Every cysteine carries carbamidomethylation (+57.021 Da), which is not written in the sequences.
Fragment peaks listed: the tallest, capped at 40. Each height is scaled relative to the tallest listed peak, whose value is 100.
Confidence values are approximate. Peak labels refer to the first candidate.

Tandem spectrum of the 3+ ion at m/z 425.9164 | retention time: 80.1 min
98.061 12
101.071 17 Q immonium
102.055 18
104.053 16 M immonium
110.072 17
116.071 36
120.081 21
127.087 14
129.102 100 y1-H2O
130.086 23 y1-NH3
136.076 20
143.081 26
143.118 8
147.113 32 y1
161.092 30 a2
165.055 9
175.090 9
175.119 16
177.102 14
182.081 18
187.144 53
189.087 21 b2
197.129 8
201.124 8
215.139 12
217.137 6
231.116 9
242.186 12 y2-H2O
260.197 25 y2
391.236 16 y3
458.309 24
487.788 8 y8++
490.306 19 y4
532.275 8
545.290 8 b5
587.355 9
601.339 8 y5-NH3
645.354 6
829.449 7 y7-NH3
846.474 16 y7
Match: STLKDLQVMLK
Confidence: 99%
Close rivals: none
Mods: none | Molecular formula: C56H102N14O17S | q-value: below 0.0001 | From protein: Syntaxin binding protein 1 (NEMVEDRAFT_v1g98056, A7RYS1) | Protein's organism: Nematostella vectensis | Precursor neutral mass: 1274.727 Da | Order taken from the database: S1-T2, L6-Q7

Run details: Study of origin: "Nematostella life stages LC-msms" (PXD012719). Sample source (organism): Nematostella vectensis. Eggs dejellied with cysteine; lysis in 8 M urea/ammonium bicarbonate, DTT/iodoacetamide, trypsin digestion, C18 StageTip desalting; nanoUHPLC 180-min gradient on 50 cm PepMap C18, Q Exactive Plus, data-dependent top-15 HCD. Proteins were subjected to digestion with trypsin. Fragmentation: HCD.